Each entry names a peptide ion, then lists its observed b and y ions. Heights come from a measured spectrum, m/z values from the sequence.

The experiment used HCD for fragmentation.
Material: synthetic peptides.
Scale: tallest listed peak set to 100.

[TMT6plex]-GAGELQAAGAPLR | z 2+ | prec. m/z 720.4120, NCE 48
175.12 50 y1
287.19 23 b1
288.20 3 y2
358.23 14 b2
385.26 15 y3
415.25 19 b3
456.29 5 y4
513.31 7 y5
544.29 100 b4
584.35 6 y6
655.39 5 y7
657.38 35 b5
783.45 3 y8
785.44 25 b6
856.47 9 b7
896.53 7 y9
927.51 5 b8
984.53 5 b9
1082.60 2 y11
1265.71 1 b12

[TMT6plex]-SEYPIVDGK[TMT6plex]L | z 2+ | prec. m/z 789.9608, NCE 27
317.20 11 b1
446.24 44 b2
546.38 100 y3
609.31 61 b3
661.41 17 y4
724.41 33 b9^2
760.48 11 y5
819.45 11 b5
918.51 11 b6
970.61 50 y7
1033.54 50 b7
1133.68 17 y8

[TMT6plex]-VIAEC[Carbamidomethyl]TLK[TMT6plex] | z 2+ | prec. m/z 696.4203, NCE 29
329.24 100 b1
376.28 44 y1
442.32 63 b2
489.36 16 y2
513.36 32 b3
532.30 3 y7^2
590.41 16 y3
642.40 32 b4
750.44 35 y4
802.43 10 b5
879.48 26 y5
903.48 13 b6
950.52 47 y6
1016.56 15 b7
1063.60 65 y7

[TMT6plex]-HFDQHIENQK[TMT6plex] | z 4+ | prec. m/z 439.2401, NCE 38
184.12 15 b1^2
257.65 2 b2^2
298.82 6 b5^3
315.17 25 b3^2
367.23 58 b1
376.28 100 y1
379.20 24 b4^2
379.53 3 b7^3
417.54 2 b8^3
447.72 55 b5^2
504.27 5 b6^2
504.33 11 y2
514.30 9 b2
568.79 4 b7^2
618.38 8 y3
625.81 2 b8^2
629.32 57 b3
747.42 4 y4
757.38 70 b4
894.44 5 b5

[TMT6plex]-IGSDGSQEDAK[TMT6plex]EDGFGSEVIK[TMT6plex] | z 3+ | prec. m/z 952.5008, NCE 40
343.25 44 b1
376.28 100 y1
400.28 20 b2
487.31 16 b3
489.36 42 y2
588.43 18 y3
602.33 79 b4
659.36 11 b5
717.47 7 y4
746.39 13 b6
773.91 6 b11^2
804.50 5 y5
838.43 7 b12^2
861.52 17 y6
869.49 11 y12^2
874.45 12 b7
895.94 16 b13^2
924.45 3 b14^2
1003.49 17 b8
1008.59 6 y7
1026.50 3 b16^2
1065.61 30 y8
1118.52 45 b9
1127.58 4 y17^2
1134.54 10 b18^2
1180.64 8 y9
1189.55 19 b10
1309.68 7 y10